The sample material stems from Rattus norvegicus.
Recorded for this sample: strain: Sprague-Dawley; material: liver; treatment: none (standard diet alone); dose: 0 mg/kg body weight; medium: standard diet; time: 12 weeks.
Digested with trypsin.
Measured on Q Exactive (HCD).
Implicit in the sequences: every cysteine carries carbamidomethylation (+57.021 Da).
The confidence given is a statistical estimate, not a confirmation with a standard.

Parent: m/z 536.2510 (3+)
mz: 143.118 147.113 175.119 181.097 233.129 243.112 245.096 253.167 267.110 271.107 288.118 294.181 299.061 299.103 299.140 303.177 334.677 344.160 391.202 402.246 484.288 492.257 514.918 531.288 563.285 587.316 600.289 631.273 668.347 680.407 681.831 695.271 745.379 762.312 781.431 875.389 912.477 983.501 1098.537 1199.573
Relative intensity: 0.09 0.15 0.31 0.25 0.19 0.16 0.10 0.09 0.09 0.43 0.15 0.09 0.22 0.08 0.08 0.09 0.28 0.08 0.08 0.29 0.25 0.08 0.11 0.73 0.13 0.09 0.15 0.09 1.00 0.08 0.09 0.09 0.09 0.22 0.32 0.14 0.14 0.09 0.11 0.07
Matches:
1) M(ox)PYTDAMIHEVQR: 0.99
Modified residues: oxidation on M1 | Chemical formula: C68H107N19O22S2 | Calculated mass: 1605.7279 Da | Bonds covered: 11 of 12 | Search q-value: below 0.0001 | Observed mass: 1605.731 Da
Fragment ions: y5 (668.347) | y4 (531.288) | y6 (781.431) | y1 (175.119) | y3 (402.246) | y5++ (334.677) | b2-CH4SO (181.097) | b7-CH4SO (762.312) | int(TDA) (288.118) | y10++ (600.289) | y7 (912.477) | y9 (1098.537) | precursor-CH4SO+++ (514.918) | b2 (245.096) | y11++ (681.831) | b6-CH4SO (631.273) | y8 (983.501) | y2 (303.177) | int(HE) (267.110) | b6 (695.271) | b3-CH4SO (344.160) | y8++ (492.257) | y10 (1199.573)